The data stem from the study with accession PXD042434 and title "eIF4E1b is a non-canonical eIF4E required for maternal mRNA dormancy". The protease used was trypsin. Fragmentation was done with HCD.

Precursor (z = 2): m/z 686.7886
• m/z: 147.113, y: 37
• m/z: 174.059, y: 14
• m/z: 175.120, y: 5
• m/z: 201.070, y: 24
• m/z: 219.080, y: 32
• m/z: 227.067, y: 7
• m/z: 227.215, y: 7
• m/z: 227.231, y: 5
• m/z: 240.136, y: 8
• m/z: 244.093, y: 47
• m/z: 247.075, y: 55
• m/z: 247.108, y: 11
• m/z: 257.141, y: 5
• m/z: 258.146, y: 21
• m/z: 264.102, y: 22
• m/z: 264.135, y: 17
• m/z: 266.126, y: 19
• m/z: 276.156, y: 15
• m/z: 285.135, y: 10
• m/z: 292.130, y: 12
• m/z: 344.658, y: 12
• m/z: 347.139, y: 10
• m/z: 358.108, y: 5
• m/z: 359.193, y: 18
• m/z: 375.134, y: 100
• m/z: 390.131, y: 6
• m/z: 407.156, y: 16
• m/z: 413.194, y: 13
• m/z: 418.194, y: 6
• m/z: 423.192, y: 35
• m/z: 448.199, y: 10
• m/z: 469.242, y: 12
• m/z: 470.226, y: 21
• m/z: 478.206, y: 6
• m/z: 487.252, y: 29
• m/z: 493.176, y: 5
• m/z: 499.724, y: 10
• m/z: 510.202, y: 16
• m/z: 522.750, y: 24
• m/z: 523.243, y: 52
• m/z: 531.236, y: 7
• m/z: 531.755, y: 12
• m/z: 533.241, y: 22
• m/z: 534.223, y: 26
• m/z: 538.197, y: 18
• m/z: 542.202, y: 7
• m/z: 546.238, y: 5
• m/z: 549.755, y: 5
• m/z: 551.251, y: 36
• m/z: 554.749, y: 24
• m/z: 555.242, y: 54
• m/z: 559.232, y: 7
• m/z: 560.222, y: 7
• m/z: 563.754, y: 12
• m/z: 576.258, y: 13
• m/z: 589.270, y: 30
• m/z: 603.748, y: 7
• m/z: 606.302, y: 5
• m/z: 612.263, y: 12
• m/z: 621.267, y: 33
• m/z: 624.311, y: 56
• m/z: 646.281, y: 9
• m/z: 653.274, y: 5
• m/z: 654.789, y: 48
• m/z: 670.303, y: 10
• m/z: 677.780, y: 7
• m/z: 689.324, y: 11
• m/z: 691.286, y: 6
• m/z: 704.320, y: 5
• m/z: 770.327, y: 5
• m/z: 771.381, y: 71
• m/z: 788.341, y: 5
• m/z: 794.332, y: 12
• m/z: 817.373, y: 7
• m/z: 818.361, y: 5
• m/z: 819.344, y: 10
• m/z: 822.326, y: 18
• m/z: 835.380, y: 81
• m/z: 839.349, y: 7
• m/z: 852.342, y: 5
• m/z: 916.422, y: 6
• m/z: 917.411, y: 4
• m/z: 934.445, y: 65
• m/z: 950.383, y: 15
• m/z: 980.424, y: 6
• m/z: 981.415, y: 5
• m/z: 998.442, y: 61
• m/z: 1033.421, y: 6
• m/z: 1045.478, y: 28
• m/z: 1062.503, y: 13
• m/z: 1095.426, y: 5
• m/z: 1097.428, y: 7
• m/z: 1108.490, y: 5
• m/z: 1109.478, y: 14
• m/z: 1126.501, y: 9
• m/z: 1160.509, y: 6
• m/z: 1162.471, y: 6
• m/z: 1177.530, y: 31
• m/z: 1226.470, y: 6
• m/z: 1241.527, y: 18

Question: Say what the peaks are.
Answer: 375.134: b3 | 835.380: y6 | 771.381: y6-CH4SO | 934.445: y7-CH4SO | 998.442: y7 | 624.311: y5-CH4SO | 247.075: b2 | 555.242: y8-NH3 2+ | 654.789: prec-CH4SO 2+ | 244.093: DQ internal | 147.113: y1 | 551.251: y4 | 423.192: y3 | 621.267: y9 2+ | 219.080: a2 | 1177.530: y9-CH4SO | 589.270: y9-CH4SO 2+ | 487.252: y4-CH4SO | 534.223: y4-NH3 | 554.749: y8-H2O 2+ | 533.241: y4-H2O | 258.146: y2-H2O | 266.126: HQ internal | 1241.527: y9 | 538.197: b4 | 822.326: b6 | 359.193: y3-CH4SO | 264.135: QY-CO internal | 407.156: DQY internal | 510.202: a4 | 276.156: y2 | 950.383: b7 | 1109.478: y8-NH3 | 1062.503: y8-CH4SO | 413.194: FHQ internal | 576.258: QYFH internal | 612.263: y9-H2O 2+ | 344.658: y5 2+ | 794.332: a6 | 563.754: y8 2+ | 531.755: y8-CH4SO 2+ | 292.130: QY internal | 285.135: FH internal | 448.199: YFH internal | 670.303: y5-H2O | 499.724: y7 2+ | 347.139: a3 | 1126.501: y8 | 542.202: HQM(+15.99)E internal | 677.780: prec-H2O 2+ | 817.373: y6-H2O | 1097.428: b8 | 1162.471: b9-CH4SO | 418.194: y6 2+ | 1226.470: b9 | 1033.421: b8-CH4SO | 980.424: y7-H2O | 1108.490: y8-H2O | 981.415: y7-NH3 | 257.141: FH-CO internal | 358.108: b3-NH3

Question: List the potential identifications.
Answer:
  MDQYFHQM(+15.99)EK, 99%

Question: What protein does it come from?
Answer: Eukaryotic translation initiation factor 4 gamma 1a isoform X1 (eif4g1a, A0A8M3B020), residues 978 to 987.

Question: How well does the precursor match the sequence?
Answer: The theoretical value, m/z 686.7867, yields a relative error of +2.8 ppm.